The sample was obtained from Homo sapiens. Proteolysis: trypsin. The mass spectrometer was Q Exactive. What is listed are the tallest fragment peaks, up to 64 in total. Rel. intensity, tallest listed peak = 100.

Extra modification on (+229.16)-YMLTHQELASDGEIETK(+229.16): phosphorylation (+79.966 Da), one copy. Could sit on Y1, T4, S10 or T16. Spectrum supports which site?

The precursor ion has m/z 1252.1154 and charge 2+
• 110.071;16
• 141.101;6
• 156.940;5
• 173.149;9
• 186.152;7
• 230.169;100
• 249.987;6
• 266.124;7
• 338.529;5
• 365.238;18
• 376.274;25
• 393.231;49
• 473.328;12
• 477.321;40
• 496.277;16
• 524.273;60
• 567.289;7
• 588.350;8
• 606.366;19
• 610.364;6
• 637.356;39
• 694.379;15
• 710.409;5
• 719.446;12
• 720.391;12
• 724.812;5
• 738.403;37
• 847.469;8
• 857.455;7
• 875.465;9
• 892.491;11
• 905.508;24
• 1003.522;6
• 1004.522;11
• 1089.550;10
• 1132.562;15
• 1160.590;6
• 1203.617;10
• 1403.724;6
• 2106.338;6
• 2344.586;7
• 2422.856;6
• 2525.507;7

S10 bears the modification, and the peptide is (+229.16)-YMLTHQELAS(+79.97)DGEIETK(+229.16). Fits S10, not T4: b4 at 738.403, b5 at 875.465 and b7 at 1132.562. The fragment evidence, y2 at 477.321, y3 at 606.366 and y6 at 905.508, agrees with S10 but not with T16. The ion evidence from b1 at 393.231, b2 at 524.273 and b4 at 738.403 matches a modified S10 and not a modification on Y1.

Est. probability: 0.99
Identified fragments:
376.274  y1
477.321  y2
606.366  y3
719.446  y4
905.508  y6
393.231  b1
524.273  b2
637.356  b3
738.403  b4
875.465  b5
1003.522  b6
1132.562  b7
588.350  y3-H2O
1089.550  y8-H3PO4
1160.590  y9-H3PO4
720.391  b4-H2O
857.455  b5-H2O
365.238  a1
496.277  a2
710.409  a4
847.469  a5
266.124  int HQ
110.071  imm. H
230.169  tag ion